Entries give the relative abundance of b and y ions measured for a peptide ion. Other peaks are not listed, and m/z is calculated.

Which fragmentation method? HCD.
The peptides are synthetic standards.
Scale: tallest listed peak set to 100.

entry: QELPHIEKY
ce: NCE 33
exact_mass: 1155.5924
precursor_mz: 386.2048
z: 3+
m/z, Intensity, ion
182.081, 54, y1
258.108, 2, b2
310.176, 36, y2
345.184, 65, y5 2+
393.711, 100, y6 2+
424.219, 2, b7 2+
439.219, 19, y3
488.267, 16, b8 2+
514.774, 1, y8 2+
552.303, 30, y4
689.362, 30, y5
786.414, 15, y6
$$$$

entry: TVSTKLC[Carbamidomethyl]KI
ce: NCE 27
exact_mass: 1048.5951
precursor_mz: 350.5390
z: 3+
m/z, Intensity, ion
132.102, 29, y1
201.123, 34, b2
260.197, 25, y2
331.207, 26, y5 2+
381.731, 15, y6 2+
420.228, 33, y3
425.247, 100, y7 2+
474.781, 15, y8 2+
533.312, 33, y4
661.407, 45, y5
762.454, 12, y6
849.486, 9, y7
$$$$

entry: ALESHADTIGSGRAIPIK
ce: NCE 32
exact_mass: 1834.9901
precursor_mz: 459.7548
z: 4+
m/z, Intensity, ion
147.113, 100, y1
185.128, 48, b2
260.197, 12, y2
357.250, 48, y3
421.266, 5, y8 2+
449.777, 31, y9 2+
479.272, 83, y14 3+
506.319, 15, y10 2+
508.283, 51, y15 3+
526.274, 6, b16 3+
538.262, 8, b5
551.297, 75, y16 3+
556.843, 25, y11 2+
588.992, 51, y17 3+
614.356, 33, y12 2+
648.321, 84, b13 2+
649.875, 72, y13 2+
683.839, 6, b14 2+
718.404, 16, y14 2+
724.326, 4, b7
740.381, 8, b15 2+
761.920, 12, y15 2+
825.374, 7, b8
841.525, 4, y8
898.547, 31, y9
1011.631, 4, y10
1227.706, 2, y12
1295.634, 3, b13
1298.743, 3, y13
$$$$

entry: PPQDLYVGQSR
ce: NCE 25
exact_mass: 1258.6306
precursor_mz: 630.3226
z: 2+
m/z, Intensity, ion
175.119, 3, y1
195.113, 3, b2
262.151, 2, y2
323.171, 5, b3
390.210, 1, y3
438.198, 17, b4
447.231, 13, y4
533.270, 5, y9 2+
546.299, 11, y5
551.282, 7, b5
581.796, 100, y10 2+
709.363, 16, y6
714.346, 4, b6
813.414, 6, b7
822.447, 18, y7
937.474, 14, y8
998.494, 2, b9
1065.532, 9, y9
1085.526, 1, b10
1162.585, 10, y10
$$$$

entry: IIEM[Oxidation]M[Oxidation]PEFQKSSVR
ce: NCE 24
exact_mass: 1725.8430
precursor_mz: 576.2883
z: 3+
m/z, Intensity, ion
175.119, 1, y1
227.175, 18, b2
288.677, 1, y5 2+
356.218, 3, b3
361.219, 1, y3
426.240, 2, y7 2+
448.251, 3, y4
490.762, 2, y8 2+
503.253, 1, b4
539.288, 14, y9 2+
612.806, 9, y10 2+
650.289, 1, b5
686.323, 15, y11 2+
704.405, 1, y6
750.845, 100, y12 2+
807.387, 21, y13 2+
851.473, 1, y7
876.384, 1, b7
1077.569, 3, y9
$$$$

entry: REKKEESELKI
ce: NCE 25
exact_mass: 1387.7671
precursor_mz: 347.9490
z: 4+
m/z, Intensity, ion
132.102, 24, y1
187.144, 7, y3 2+
260.197, 100, y2
267.480, 16, b6 3+
271.674, 13, b4 2+
286.151, 37, b2
296.491, 17, b7 3+
336.195, 26, b5 2+
339.505, 15, b8 3+
373.281, 72, y3
400.717, 39, b6 2+
414.246, 25, b3
419.898, 58, b10 3+
444.233, 75, b7 2+
502.324, 16, y4
508.754, 69, b8 2+
565.296, 32, b9 2+
589.356, 5, y5
671.383, 6, b5
$$$$

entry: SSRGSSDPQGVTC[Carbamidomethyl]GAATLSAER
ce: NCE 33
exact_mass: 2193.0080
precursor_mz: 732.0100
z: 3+
m/z, Intensity, ion
175.119, 12, y1
304.162, 4, y2
331.172, 2, b3
339.146, 3, b7 2+
375.199, 7, y3
387.672, 4, b8 2+
451.702, 11, b9 2+
462.231, 21, y4
475.226, 2, b5
480.212, 44, b10 2+
518.248, 5, y10 2+
529.747, 13, b11 2+
562.258, 4, b6
568.772, 2, y11 2+
575.315, 20, y5
580.271, 11, b12 2+
676.362, 35, y6
677.285, 100, b7
688.797, 4, b14 2+
724.315, 3, b15 2+
747.400, 45, y7
759.372, 2, y15 2+
774.338, 5, b8
818.437, 19, y8
875.458, 61, y9
902.396, 22, b9
959.418, 39, b10
1035.489, 40, y10
1058.486, 17, b11
1136.536, 58, y11
1159.534, 6, b12
1235.605, 3, y12
1292.626, 10, y13
$$$$

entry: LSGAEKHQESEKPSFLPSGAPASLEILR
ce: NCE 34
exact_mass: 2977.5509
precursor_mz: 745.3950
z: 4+
m/z, Intensity, ion
175.119, 11, y1
201.123, 11, b2
201.147, 1, y3 2+
258.145, 4, b3
288.203, 4, y2
322.211, 1, y5 2+
329.182, 3, b4
401.287, 11, y3
426.222, 2, b8 2+
449.771, 67, y8 2+
458.225, 5, b5
485.290, 2, y9 2+
490.743, 2, b9 2+
530.330, 19, y4
534.259, 1, b10 2+
552.606, 1, b15 3+
586.320, 3, b6
590.300, 3, b16 3+
598.781, 1, b11 2+
605.843, 9, y12 2+
622.651, 1, b17 3+
643.414, 14, y5
662.828, 4, b12 2+
670.669, 1, b19 3+
694.348, 2, b20 3+
711.355, 2, b13 2+
723.378, 3, b7
730.446, 51, y6
754.871, 2, b14 2+
801.483, 36, y7
828.405, 11, b15 2+
851.437, 4, b8
884.947, 25, b16 2+
898.536, 100, y8
935.487, 2, b27 3+
969.573, 4, y9
976.989, 2, b18 2+
980.480, 5, b9
1005.500, 5, b19 2+
1026.594, 11, y10
1041.019, 12, b20 2+
1067.512, 2, b10
1113.626, 10, y11
1196.554, 5, b11
1210.679, 16, y12
1324.649, 3, b12
1768.886, 1, b16
$$$$

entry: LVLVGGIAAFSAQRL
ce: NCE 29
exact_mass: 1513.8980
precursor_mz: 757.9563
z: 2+
m/z, Intensity, ion
132.102, 1, y1
213.160, 73, b2
288.203, 4, y2
326.244, 63, b3
416.262, 4, y3
425.312, 8, b4
482.334, 2, b5
487.299, 6, y4
539.355, 10, b6
574.331, 16, y5
595.338, 2, y12 2+
651.880, 4, y13 2+
652.439, 4, b7
692.409, 4, b14 2+
701.414, 1, y14 2+
721.399, 23, y6
723.476, 3, b8
792.436, 32, y7
794.513, 1, b9
863.473, 58, y8
941.582, 1, b10
976.557, 9, y9
1033.579, 25, y10
1090.600, 100, y11
1189.669, 35, y12
1302.753, 17, y13
$$$$

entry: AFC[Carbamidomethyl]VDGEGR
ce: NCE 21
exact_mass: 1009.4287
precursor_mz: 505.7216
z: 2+
m/z, Intensity, ion
175.119, 1, y1
219.113, 38, b2
232.140, 7, y2
361.183, 2, y3
379.143, 49, b3
396.669, 100, y7 2+
418.204, 17, y4
470.203, 20, y8 2+
478.212, 8, b4
533.231, 59, y5
593.239, 5, b5
632.300, 64, y6
779.303, 1, b7
792.331, 98, y7
$$$$